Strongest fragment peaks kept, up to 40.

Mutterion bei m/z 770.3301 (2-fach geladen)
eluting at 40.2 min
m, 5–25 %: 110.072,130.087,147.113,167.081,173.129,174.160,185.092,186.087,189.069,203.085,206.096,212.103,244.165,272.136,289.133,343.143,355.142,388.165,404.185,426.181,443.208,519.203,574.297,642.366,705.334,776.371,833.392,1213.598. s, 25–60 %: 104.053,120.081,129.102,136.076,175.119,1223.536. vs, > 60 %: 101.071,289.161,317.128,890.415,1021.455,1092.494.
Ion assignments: 175.119 is y1 | 289.161 is y2 | 404.185 is y3 | 574.297 is y5 | 705.334 is y6 | 776.371 is y7 | 833.392 is y8 | 890.415 is y9 | 1021.455 is y10 | 1092.494 is y11 | 1223.536 is y12 | 189.069 is b2 | 317.128 is b3 | 519.203 is b5 | 272.136 is y2-NH3 | 289.133 is a3 | 186.087 is int GQ | 203.085 is int MA | 388.165 is int GQMA | 101.071 is immonium Q | 104.053 is immonium M
Call: MGQMAMGGAMGIN(+0.98)NR
Reliability: high, 98%
Monoisotopic mass: 1538.6462 Da
Share of listed intensity explained: 70%
Protein: Non-POU domain-containing octamer-binding protein (NONO, Q15233)
Species: Homo sapiens
Observed mass: 1538.646 Da
Stretches of unproven order: M1-G2, G11-I12

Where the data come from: Species: Homo sapiens. Recorded for this sample: material: cells; health: clear cell renal cell carcinoma; treatment: anti-HIF2A pull-down. Protease used: trypsin. Instrument: Q Exactive (fragmentation by HCD).